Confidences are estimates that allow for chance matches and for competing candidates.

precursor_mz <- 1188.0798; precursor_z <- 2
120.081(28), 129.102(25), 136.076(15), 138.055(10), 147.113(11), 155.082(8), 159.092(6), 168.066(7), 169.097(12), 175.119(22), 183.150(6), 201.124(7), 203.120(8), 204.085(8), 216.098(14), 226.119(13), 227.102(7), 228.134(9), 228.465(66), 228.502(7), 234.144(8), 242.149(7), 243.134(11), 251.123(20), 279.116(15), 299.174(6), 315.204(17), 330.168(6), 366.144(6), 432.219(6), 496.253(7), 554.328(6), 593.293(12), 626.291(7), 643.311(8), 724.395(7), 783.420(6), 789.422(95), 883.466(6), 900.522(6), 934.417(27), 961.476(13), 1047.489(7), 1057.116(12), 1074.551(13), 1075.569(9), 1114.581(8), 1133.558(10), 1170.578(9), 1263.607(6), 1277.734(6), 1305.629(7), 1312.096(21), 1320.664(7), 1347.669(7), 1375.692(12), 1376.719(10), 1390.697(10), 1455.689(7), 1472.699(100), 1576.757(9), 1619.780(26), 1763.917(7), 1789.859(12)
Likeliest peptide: LESQQGLFPGEDLGDPFLQER, very high, 99%
Molecular formula: C105H159N27O36 | Monoisotopic mass: 2374.1441 Da | Backbone bonds with an ion: 11 of 20 | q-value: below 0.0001
Interpreted peaks:
  1472.699 y13
  789.422 y6
  120.081 F immonium
  1619.780 y14
  175.119 y1
  1074.551 y9
  961.476 y8
  1789.859 y16
  243.134 b2
  643.311 b6
  1455.689 y13-NH3
  299.174 internal QGL
  432.219 y3
  330.168 b3

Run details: The biological material was derived from Homo sapiens. Sample conditions: strain: HEK-293T; material: nuclear extract; extract: mNeonGreen-Trap immunoprecipitation. Digestion enzyme: trypsin. The fragmentation method was HCD, and the measurements were made on Orbitrap Exploris 480.